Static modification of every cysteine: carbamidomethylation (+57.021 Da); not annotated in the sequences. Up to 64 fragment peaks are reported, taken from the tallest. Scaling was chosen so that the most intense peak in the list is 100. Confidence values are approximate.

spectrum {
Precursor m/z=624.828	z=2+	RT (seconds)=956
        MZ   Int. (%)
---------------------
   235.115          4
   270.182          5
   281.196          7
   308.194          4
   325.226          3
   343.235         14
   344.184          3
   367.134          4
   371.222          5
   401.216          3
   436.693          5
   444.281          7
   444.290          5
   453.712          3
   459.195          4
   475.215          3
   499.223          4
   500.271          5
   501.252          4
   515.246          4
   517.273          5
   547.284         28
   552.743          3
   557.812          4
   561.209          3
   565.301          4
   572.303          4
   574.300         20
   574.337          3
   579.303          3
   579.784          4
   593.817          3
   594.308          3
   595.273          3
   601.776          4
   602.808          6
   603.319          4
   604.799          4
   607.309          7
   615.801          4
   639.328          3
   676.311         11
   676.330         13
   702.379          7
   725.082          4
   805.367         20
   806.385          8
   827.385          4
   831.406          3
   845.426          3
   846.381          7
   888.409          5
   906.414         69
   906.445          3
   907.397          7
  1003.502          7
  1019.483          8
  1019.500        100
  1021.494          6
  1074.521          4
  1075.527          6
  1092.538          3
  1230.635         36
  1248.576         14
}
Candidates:
#1 TKLTEEEKN[+0.9840]R | 0.95
Modified residues: deamidation on N9
Cleavages seen: 8 of 9
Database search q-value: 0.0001
Peak identities:
* 547.284 = y4
* 676.330 = y5
* 805.367 = y6
* 906.414 = y7
* 453.712 = y7++
* 1019.500 = y8
* 574.300 = y9++
* 343.235 = b3
* 444.281 = b4
* 831.406 = b7
* 1074.521 = b9
* 401.216 = y3-NH3
* 888.409 = y7-H2O
* 501.252 = y8-H2O++
* 565.301 = y9-H2O++
* 325.226 = b3-H2O
* 344.184 = LTE internal

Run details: Sample source (organism): Chryseobacterium nematophagum. Experimental condition: material: culture supernatant (secreted proteins); time: overnight culture; extract: TCA precipitation. Proteins were digested with trypsin. The mass spectrometer was timsTOF HT.